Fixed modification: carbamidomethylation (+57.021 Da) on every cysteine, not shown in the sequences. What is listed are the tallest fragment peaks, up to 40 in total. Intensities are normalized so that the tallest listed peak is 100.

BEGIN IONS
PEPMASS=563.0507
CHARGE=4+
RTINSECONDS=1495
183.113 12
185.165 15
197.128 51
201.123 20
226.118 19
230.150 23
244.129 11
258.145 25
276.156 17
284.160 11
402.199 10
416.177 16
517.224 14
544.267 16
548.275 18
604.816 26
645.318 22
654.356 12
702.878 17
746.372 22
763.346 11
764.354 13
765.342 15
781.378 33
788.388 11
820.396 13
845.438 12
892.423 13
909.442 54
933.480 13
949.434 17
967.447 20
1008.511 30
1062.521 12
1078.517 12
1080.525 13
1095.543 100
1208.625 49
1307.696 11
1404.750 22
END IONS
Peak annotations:
* 276.156 = y2+ +EK
* 781.378 = y6+
* 909.442 = y7+ +Q
* 1008.511 = y8+ +V
* 1095.543 = y9+ +S
* 548.275 = y9++
* 1208.625 = y10+ +I
* 604.816 = y10++
* 1307.696 = y11+ +V
* 654.356 = y11++
* 1404.750 = y12+ +P
* 702.878 = y12++
* 201.123 = b2+ +VT
* 845.438 = b8+
* 258.145 = y2-H2O+
* 764.354 = y6-NH3+
* 892.423 = y7-NH3+
* 1078.517 = y9-NH3+
* 183.113 = b2-H2O+
* 284.160 = b3-H2O+
* 197.128 = internal PV
* 230.150 = internal TK
* 244.129 = internal DK
* 402.199 = internal TKGD
* 416.177 = internal KGDD
Proposed peptides:
  VTTKGDDKPVISVQYRGEEK (90%)
Modifications: none
Chemical formula: C97H161N27O34
Monoisotopic mass: 2248.1699 Da
Error: +1.7 ppm
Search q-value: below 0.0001
Protein match: Heat shock 70 kDa protein (LMXM_28_2770, E9B099)
Protein positions: 94-113
Protein's organism: Leishmania mexicana
Neutral mass: 2248.174 Da
Residues the ladder does not order: V1-T2, T3-K8, Y15-E18, E19-K20

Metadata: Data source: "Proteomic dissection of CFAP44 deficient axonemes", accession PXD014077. This one is from Leishmania mexicana MHOM/GT/2001/U1103. Protein cleavage by trypsin. Run on Q Exactive, fragmented with HCD.